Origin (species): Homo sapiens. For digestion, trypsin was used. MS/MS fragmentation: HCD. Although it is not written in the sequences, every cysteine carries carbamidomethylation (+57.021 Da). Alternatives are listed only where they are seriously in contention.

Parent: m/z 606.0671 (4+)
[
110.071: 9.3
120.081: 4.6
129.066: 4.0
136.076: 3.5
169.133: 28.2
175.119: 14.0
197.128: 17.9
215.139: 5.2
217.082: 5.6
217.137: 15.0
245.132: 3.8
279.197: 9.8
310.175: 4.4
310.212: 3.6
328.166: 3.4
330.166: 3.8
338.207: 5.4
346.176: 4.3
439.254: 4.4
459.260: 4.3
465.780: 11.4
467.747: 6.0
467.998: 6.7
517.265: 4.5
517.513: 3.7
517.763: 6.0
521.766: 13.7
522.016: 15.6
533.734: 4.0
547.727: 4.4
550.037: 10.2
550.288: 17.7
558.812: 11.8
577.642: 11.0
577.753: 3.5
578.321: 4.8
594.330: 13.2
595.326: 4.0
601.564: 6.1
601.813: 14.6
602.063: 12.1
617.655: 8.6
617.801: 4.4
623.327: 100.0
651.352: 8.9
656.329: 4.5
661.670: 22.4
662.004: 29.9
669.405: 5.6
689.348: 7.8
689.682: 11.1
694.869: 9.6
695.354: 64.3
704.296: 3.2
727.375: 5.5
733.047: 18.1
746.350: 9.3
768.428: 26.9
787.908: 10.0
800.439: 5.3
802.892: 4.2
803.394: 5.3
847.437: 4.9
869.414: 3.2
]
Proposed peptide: [-17.0265]-QIITDHRWSNAGELMELIRR (confidence 99%)
Formula: C105H169N33O31S
Calculated mass: 2420.2383 Da
Precursor mass error: +0.4 ppm
Explained intensity: 77%
Bond coverage: 14 of 19
Protein: Translation initiation factor eIF2B subunit beta (EIF2B2, P49770)
Stretches of unproven order: Q1-I2, G12-E13, M15-E16, L17-R19
Identified fragments: 175.119: y1, 279.197: y4++, 465.780: y7++, 558.812: y9++, 594.330: y10++, 651.352: y11++, 694.869: y12++, 787.908: y13++, 577.642: y14+++, 623.327: y15+++, 661.670: y16+++, 695.354: y17+++, 521.766: y17++++, 733.047: y18+++, 550.037: y18++++, 338.207: b3, 439.254: b4, 346.176: b6++, 847.437: b7, 517.265: b8++, 617.801: b10++, 746.350: b13++, 802.892: b14++, 669.405: y5-NH3, 800.439: y6-NH3, 197.128: a2, 310.212: a3, 601.564: prec-H2O++++, 601.813: prec-NH3++++, 129.066: AG internal, 215.139: IT internal, 217.082: TD internal, 217.137: LM-CO internal, 245.132: LM internal, 330.166: ITD internal, 110.071: immonium H, 522.016: y17++++ M+1, 550.288: y18++++ M+1, 602.063: prec-NH3++++ M+1, 662.004: y16+++ M+1, 803.394: b14++ M+1